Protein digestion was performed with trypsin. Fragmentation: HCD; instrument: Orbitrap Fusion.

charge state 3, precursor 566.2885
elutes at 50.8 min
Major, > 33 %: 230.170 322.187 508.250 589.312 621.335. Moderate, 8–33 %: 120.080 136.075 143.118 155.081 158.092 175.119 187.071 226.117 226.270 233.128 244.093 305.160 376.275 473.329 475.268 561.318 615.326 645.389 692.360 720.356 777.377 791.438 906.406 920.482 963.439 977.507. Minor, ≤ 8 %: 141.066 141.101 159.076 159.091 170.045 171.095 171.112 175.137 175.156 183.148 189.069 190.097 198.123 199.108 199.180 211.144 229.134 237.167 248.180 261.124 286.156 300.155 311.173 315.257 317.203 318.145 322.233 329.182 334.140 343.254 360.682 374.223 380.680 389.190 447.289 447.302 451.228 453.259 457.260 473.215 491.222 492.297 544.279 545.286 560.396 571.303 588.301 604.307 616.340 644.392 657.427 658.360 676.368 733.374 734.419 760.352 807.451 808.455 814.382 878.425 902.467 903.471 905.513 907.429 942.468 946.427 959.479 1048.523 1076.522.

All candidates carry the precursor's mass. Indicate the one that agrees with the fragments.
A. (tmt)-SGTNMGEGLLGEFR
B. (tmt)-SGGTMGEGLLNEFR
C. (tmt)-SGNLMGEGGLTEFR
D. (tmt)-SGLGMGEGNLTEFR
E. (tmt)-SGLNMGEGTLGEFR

Candidate A, (tmt)-SGTNMGEGLLGEFR. Totals of matched b and y ions: 19 for A, 10 for B, 6 for C, 6 for D and 10 for E.

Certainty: confident
Peak annotations: 120.08 imm. F, 141.07 int. GT-H2O, 143.12 int. GL-CO, 158.09 y1-NH3, 159.08 int. GT, 171.11 int. GL, 175.12 y1, 187.07 int. GE, 189.07 int. MG, 226.12 y3++, 230.17 cleaved tag, 244.09 int. GEG, 300.16 int. EGL, 305.16 y2-NH3, 311.17 y5++, 317.20 b1, 322.19 y2, 334.14 int. GEF, 374.22 b2, 451.23 y3, 457.26 b3-H2O, 475.27 b3, 491.22 y4-NH3, 508.25 y4, 561.32 a4, 571.30 b4-H2O, 589.31 b4, 604.31 y5-NH3, 621.34 y5, 692.36 a5, 720.36 b5, 734.42 y6, 760.35 b6-NH3, 777.38 b6, 791.44 y7, 902.47 y8-H2O, 903.47 y8-H2O isotope, 920.48 y8, 963.44 b8, 977.51 y9, 1048.52 a9, 1076.52 b9